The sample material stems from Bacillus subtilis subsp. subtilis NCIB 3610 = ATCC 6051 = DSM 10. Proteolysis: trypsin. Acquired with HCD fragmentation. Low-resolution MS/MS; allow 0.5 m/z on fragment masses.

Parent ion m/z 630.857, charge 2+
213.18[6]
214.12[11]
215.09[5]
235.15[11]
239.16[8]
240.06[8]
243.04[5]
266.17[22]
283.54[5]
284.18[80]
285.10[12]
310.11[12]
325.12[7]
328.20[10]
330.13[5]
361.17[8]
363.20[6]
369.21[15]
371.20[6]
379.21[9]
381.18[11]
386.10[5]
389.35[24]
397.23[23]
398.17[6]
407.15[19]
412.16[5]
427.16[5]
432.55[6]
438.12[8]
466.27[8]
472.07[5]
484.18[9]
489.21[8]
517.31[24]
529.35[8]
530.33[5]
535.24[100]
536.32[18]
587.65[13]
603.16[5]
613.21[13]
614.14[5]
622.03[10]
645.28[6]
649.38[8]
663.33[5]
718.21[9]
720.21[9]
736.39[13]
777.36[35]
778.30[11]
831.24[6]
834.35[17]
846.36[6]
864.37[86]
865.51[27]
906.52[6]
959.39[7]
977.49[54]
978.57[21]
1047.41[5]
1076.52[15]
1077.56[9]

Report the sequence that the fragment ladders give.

Precursor neutral mass is 1259.699 Da (m/z 630.857, charge state 2+).

y series, C-terminal end first, starting from the mass of water plus a proton (19.018):
y(n) 381.18: +362.16 = residues not identified by this step
y(n) 438.12: +56.94 = G
y(n) 535.24: +97.12 = P
y(n) 663.33: +128.09 = K/Q
y(n) 777.36: +114.03 = a gap consistent with N, or G + G
y(n) 864.37: +87.01 = S
y(n) 977.49: +113.12 = L/I
y(n) 1076.52: +99.03 = V
Between the last y ion and the whole peptide (MH+): 184.19 = a mass that would fit A + L/I, or P + S

The b ions, taken from the N-terminus, build up from a proton (1.007):
b(n) 397.23: +396.22 = residues not identified by this step
b(n) 484.18: +86.95 = S

From these steps alone: [184.19 Da]VLS[114.03 Da](K/Q)PG[362.16 Da]. L stands for leucine or isoleucine, which have the same mass.

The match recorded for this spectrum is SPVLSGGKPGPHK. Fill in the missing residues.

184.19: SP, 184.085 by calculation
114.03: GG, 114.043 by calculation
362.16: PHK, 362.207 by calculation
Total: 1259.699 Da calculated, 1259.699 Da from the precursor.

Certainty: 99%
Identified fragments:
- 266.17: b3-H2O or y2-H2O
- 284.18: y2 or b3
- 361.17: y7++
- 363.20: y3-H2O
- 369.21: a4
- 379.21: b4-H2O
- 381.18: y3
- 389.35: y8++
- 397.23: b4
- 398.17: b4 isotope
- 438.12: y4
- 466.27: b5-H2O
- 484.18: b5
- 517.31: y5-H2O
- 535.24: y5
- 536.32: y5 isotope
- 622.03: precursor-H2O++
- 663.33: y6
- 777.36: y8
- 778.30: y8 isotope
- 846.36: y9-H2O
- 864.37: y9
- 865.51: y9 isotope
- 977.49: y10
- 978.57: y10 isotope
- 1076.52: y11
- 1077.56: y11 isotope